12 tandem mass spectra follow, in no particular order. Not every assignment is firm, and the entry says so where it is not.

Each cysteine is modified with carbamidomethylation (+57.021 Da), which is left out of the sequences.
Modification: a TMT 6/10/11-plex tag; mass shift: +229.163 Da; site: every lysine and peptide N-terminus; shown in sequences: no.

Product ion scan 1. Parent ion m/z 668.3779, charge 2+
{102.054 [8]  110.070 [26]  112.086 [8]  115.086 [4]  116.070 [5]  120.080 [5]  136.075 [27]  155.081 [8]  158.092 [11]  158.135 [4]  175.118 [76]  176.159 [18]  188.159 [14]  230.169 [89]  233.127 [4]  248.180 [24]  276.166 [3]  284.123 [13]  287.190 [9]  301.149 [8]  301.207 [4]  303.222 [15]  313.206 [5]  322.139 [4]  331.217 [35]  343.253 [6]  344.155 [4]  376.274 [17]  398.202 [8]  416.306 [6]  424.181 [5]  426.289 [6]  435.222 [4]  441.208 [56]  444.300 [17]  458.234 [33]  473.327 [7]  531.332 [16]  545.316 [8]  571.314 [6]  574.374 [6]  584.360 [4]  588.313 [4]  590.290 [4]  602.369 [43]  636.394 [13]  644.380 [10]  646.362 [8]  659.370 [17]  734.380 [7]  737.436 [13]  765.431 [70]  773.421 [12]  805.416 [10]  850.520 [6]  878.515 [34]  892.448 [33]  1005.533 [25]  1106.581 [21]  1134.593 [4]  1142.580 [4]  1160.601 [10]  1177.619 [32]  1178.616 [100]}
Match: TISAYIPGER
Probability correct: 0.99
Modified residues: only the fixed ones; Theoretical neutral mass: 1334.7397 Da; Precursor error: +1.2 ppm; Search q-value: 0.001; Source protein: Small ribosomal subunit protein uS12m (NEMVEDRAFT_v1g100449, A7S120); Residues whose order the peaks leave open: P7-E9
Peak identities:
m/z 102.054: imm. E
m/z 112.086: imm. R-NH3
m/z 136.075: imm. Y
m/z 155.081: int. PG
m/z 158.092: y1-NH3
m/z 175.118: y1
m/z 230.169: tag ion
m/z 284.123: int. PGE
m/z 303.222: a1
m/z 322.139: int. SAY
m/z 331.217: b1
m/z 344.155: y3-NH3
m/z 416.306: a2
m/z 426.289: b2-H2O
m/z 435.222: int. ISAY
m/z 441.208: y4-NH3
m/z 444.300: b2
m/z 458.234: y4
m/z 531.332: b3
m/z 571.314: y5
m/z 574.374: a4
m/z 584.360: b4-H2O
m/z 602.369: b4
m/z 659.370: prec-H2O^2
m/z 734.380: y6
m/z 737.436: a5
m/z 765.431: b5
m/z 805.416: y7
m/z 850.520: a6
m/z 878.515: b6
m/z 892.448: y8
m/z 1005.533: y9

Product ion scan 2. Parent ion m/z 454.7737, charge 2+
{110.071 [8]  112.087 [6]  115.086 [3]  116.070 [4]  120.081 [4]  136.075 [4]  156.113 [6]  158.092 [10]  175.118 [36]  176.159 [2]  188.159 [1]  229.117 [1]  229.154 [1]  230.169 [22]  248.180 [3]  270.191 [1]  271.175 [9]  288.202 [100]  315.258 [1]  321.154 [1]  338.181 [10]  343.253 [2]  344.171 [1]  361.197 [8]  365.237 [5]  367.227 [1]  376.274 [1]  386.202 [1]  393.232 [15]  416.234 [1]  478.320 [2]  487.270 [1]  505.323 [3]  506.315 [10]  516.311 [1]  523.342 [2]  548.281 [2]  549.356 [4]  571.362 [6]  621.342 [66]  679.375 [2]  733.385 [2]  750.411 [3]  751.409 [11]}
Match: no peptide assigned

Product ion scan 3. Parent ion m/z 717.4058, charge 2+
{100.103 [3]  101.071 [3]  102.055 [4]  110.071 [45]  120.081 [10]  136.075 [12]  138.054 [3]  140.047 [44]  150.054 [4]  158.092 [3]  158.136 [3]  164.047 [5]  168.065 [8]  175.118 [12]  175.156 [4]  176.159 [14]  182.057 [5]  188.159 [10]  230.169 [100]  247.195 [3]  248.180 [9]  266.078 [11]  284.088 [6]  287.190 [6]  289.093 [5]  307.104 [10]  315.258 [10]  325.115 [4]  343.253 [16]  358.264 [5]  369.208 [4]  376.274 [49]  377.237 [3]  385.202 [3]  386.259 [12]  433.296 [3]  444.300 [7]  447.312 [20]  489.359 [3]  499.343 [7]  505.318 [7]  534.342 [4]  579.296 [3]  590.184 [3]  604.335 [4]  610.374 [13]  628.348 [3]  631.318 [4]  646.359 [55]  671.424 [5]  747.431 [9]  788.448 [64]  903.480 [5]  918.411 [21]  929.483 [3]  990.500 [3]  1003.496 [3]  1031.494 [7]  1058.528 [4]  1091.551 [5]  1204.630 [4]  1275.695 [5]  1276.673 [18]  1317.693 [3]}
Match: LTSDPWEK
Probability correct: 0.90
Modified residues: only the fixed ones; Theoretical neutral mass: 1432.7968 Da; Precursor error: +0.2 ppm; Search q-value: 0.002; Source protein: Arachidonate 5-lipoxygenase (NEMVEDRAFT_v1g229180, A7S1H7); Residues whose order the peaks leave open: P5-W6
Peak identities:
m/z 102.055: imm. E
m/z 230.169: tag ion
m/z 315.258: a1
m/z 343.253: b1
m/z 358.264: y1-H2O
m/z 376.274: y1
m/z 444.300: b2
m/z 505.318: y2
m/z 628.348: b4-H2O
m/z 646.359: b4
m/z 788.448: y4
m/z 903.480: y5
m/z 929.483: b6
m/z 990.500: y6
m/z 1058.528: b7
m/z 1091.551: y7

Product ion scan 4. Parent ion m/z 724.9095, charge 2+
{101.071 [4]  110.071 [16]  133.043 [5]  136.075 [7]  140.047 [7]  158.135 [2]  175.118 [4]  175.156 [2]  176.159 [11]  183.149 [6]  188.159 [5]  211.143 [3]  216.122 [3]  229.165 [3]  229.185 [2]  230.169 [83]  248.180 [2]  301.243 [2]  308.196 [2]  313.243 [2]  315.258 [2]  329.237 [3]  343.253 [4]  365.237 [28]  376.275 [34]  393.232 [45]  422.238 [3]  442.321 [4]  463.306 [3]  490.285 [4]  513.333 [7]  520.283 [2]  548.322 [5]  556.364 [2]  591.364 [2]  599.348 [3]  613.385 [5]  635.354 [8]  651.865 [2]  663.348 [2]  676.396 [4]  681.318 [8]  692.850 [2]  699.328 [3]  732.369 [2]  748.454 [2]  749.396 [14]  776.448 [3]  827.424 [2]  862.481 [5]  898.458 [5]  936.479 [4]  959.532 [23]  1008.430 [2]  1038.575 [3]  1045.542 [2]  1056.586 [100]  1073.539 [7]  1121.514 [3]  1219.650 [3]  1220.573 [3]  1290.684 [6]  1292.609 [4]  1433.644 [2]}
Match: YPPINSGDK
Probability correct: 0.98
Modified residues: only the fixed ones; Theoretical neutral mass: 1447.8077 Da; Precursor error: -2.2 ppm; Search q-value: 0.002; Source protein: Uncharacterized protein (NEMVEDRAFT_v1g239175, A7RLP7); Residues whose order the peaks leave open: G7-D8
Peak identities:
m/z 136.075: imm. Y
m/z 183.149: int. PI-CO
m/z 211.143: int. PI
m/z 230.169: tag ion
m/z 308.196: int. PPI
m/z 365.237: a1
m/z 376.275: y1
m/z 393.232: b1
m/z 422.238: int. PPIN
m/z 490.285: b2
m/z 520.283: y8-NH3^2
m/z 548.322: y3
m/z 635.354: y4
m/z 732.369: y5-NH3
m/z 749.396: y5
m/z 862.481: y6
m/z 959.532: y7
m/z 1038.575: y8-H2O
m/z 1045.542: a8
m/z 1056.586: y8
m/z 1073.539: b8

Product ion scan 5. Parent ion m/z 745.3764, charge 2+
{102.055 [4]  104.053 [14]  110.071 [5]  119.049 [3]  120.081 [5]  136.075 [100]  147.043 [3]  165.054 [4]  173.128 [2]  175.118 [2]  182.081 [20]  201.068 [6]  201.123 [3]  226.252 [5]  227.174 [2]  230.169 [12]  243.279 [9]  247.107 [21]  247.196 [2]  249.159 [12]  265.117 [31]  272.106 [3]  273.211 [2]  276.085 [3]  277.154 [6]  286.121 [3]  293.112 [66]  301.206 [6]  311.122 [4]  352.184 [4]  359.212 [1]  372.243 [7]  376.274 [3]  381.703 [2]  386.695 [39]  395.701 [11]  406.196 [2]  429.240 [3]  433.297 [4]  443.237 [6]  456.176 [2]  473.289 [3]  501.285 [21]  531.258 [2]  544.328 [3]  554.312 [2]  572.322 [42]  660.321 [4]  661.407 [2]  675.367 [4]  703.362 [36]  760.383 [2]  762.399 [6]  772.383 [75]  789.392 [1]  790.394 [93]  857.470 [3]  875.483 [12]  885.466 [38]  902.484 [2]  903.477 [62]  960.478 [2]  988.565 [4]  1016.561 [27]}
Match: AAEAMSLLYEY
Probability correct: 0.99
Modified residues: only the fixed ones; Theoretical neutral mass: 1488.7373 Da; Precursor error: +0.6 ppm; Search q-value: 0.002; Source protein: Maestro heat-like repeat-containing protein family member 1 (NEMVEDRAFT_v1g89449, A7RPZ1); Residues whose order the peaks leave open: none
Peak identities:
m/z 102.055: imm. E
m/z 104.053: imm. M
m/z 136.075: imm. Y
m/z 173.128: int. SL-CO
m/z 182.081: y1
m/z 201.123: int. SL
m/z 227.174: int. LL
m/z 230.169: tag ion
m/z 249.159: int. LY-CO
m/z 273.211: a1
m/z 277.154: int. LY
m/z 293.112: y2-H2O
m/z 301.206: b1
m/z 311.122: y2
m/z 372.243: b2
m/z 406.196: int. LYE
m/z 456.176: y3-H2O
m/z 473.289: a3
m/z 501.285: b3
m/z 544.328: a4
m/z 554.312: b4-H2O
m/z 572.322: b4
m/z 675.367: a5
m/z 703.362: b5
m/z 762.399: a6
m/z 772.383: b6-H2O
m/z 790.394: b6
m/z 875.483: a7
m/z 885.466: b7-H2O
m/z 903.477: b7
m/z 988.565: a8
m/z 1016.561: b8

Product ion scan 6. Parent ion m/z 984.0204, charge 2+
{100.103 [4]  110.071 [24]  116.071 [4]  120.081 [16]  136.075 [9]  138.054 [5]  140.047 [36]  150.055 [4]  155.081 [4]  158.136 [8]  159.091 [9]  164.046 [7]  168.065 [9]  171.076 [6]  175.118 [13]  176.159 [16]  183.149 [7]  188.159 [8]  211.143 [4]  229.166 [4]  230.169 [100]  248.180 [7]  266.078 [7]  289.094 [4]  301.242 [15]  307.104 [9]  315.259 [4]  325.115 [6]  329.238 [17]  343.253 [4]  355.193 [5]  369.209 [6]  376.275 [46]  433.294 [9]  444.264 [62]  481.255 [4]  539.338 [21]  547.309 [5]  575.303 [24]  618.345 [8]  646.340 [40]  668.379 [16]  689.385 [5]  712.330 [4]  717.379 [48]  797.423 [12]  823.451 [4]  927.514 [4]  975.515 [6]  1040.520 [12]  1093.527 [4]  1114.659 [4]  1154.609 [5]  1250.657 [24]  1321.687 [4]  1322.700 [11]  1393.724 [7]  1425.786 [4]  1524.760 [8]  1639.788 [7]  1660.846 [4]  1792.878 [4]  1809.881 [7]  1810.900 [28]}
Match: VDMAAPIGWEEYK
Probability correct: 0.99
Modified residues: only the fixed ones; Theoretical neutral mass: 1966.0276 Da; Precursor error: -0.7 ppm; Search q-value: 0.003; Source protein: Reticulocalbin-3 (NEMVEDRAFT_v1g174458, A7SUH8); Residues whose order the peaks leave open: P6-I7, G8-W9
Peak identities:
m/z 136.075: imm. Y
m/z 159.091: imm. W
m/z 183.149: int. PI-CO
m/z 211.143: int. PI
m/z 230.169: tag ion
m/z 301.242: a1
m/z 329.238: b1
m/z 376.275: y1
m/z 444.264: b2
m/z 539.338: y2
m/z 547.309: a3
m/z 575.303: b3
m/z 618.345: a4
m/z 646.340: b4
m/z 668.379: y3
m/z 689.385: a5
m/z 712.330: int. PIGWEE
m/z 717.379: b5
m/z 797.423: y4
m/z 927.514: b7
m/z 1040.520: y6
m/z 1250.657: y8
m/z 1321.687: y9

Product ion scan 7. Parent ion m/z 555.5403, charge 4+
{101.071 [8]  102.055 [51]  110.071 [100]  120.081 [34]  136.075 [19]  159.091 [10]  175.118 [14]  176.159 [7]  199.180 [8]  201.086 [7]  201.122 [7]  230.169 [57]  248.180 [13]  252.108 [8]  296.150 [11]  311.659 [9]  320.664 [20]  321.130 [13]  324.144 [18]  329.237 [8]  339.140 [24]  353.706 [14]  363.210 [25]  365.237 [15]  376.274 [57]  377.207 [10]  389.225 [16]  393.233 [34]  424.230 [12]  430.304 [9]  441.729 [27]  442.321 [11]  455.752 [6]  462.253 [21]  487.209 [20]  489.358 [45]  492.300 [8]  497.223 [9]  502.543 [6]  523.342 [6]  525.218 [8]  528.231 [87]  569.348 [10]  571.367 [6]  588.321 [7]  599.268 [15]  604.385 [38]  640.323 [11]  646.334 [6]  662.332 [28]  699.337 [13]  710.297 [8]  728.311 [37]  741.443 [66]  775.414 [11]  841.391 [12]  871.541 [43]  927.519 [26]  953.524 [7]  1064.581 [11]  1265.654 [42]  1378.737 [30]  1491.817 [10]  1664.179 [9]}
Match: unknown

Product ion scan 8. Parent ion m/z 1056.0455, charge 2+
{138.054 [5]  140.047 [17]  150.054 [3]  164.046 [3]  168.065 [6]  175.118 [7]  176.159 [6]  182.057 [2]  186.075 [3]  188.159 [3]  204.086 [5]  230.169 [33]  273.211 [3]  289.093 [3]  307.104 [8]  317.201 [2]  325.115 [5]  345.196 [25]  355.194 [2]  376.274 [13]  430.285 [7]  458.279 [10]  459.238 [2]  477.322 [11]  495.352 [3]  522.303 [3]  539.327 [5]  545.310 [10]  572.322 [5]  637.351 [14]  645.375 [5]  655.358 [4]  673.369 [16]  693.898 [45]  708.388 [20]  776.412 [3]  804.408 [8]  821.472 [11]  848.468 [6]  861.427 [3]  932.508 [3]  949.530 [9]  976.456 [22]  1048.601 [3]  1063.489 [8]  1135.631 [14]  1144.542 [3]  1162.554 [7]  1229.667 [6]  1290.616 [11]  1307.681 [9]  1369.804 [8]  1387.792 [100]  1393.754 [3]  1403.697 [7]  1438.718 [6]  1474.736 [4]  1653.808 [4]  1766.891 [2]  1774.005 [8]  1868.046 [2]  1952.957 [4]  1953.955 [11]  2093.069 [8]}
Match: none found

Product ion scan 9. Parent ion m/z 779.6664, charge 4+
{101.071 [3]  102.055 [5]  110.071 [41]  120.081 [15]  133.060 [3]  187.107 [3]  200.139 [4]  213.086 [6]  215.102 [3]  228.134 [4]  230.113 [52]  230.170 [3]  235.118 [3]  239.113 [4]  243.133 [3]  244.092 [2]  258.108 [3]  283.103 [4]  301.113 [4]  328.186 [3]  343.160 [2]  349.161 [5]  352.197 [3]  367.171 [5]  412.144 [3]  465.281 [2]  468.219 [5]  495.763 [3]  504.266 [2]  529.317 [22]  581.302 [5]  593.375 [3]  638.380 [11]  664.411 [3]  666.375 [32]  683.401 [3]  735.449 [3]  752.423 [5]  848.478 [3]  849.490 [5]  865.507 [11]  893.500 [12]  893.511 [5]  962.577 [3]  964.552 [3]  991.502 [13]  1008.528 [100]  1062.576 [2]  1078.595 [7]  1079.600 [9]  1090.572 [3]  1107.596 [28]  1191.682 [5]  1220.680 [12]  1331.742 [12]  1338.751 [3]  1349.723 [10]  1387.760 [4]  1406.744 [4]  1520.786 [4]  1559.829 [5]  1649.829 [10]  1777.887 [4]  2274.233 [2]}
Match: no reliable match

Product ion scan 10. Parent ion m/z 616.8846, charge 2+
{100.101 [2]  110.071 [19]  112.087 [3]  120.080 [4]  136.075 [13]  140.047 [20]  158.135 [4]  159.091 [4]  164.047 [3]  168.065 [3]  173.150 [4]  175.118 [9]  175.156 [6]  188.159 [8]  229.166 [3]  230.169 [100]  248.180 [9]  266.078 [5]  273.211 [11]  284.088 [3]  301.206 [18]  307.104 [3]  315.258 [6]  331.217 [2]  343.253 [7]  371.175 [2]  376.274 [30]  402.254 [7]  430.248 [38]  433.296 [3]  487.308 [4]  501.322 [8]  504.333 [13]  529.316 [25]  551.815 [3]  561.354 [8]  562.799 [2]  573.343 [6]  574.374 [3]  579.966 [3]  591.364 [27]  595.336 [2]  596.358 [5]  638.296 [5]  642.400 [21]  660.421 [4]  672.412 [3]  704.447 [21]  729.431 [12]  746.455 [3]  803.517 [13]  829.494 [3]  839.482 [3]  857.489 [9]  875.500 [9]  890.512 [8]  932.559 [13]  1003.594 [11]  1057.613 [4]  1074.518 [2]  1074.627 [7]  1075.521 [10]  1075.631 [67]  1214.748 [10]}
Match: AEVLSQK
Probability correct: 0.85
Runners-up: anything else, 0.15
Modified residues: only the fixed ones; Theoretical neutral mass: 1231.7542 Da; Precursor error: +0.4 ppm; Residues whose order the peaks leave open: none
Peak identities:
m/z 230.169: tag ion
m/z 273.211: a1
m/z 301.206: b1
m/z 376.274: y1
m/z 402.254: a2
m/z 430.248: b2
m/z 487.308: y2-NH3
m/z 501.322: a3
m/z 504.333: y2
m/z 529.316: b3
m/z 591.364: y3
m/z 642.400: b4
m/z 704.447: y4
m/z 729.431: b5
m/z 803.517: y5
m/z 829.494: a6
m/z 839.482: b6-H2O
m/z 857.489: b6
m/z 932.559: y6

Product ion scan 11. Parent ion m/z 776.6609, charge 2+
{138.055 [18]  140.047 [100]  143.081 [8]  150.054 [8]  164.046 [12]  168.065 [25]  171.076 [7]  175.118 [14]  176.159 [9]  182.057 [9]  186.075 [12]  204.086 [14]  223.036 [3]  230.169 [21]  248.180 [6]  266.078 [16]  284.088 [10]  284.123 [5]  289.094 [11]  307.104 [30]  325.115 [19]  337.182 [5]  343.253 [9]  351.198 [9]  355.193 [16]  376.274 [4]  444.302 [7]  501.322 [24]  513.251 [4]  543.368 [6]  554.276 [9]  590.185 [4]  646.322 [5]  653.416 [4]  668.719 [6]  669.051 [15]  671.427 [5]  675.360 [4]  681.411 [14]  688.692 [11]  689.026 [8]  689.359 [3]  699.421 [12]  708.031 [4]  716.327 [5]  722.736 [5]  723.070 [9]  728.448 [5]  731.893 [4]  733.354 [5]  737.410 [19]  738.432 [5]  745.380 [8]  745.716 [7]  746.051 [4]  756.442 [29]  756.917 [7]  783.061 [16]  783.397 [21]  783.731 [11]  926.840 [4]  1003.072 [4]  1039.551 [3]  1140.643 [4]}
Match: none found

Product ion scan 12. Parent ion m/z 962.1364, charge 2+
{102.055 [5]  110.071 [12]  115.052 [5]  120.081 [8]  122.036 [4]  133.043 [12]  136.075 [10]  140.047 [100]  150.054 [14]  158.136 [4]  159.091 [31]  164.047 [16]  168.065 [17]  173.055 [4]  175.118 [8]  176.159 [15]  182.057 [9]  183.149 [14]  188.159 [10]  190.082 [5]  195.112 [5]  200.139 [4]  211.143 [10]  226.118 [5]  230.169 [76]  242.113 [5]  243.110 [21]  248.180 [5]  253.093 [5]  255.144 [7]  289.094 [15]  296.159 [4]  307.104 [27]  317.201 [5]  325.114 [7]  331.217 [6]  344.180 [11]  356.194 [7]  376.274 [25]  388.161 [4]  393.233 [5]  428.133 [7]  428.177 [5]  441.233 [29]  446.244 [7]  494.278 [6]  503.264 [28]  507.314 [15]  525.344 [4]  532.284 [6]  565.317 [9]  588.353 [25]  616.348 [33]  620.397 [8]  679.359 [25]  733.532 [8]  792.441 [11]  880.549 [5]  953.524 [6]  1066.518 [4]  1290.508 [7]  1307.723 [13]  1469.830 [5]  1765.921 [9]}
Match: no reliable match

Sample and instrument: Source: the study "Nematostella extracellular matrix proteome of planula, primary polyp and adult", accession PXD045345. Taxonomy: Nematostella vectensis. Digest: trypsin. Mass spectrometer: Q Exactive.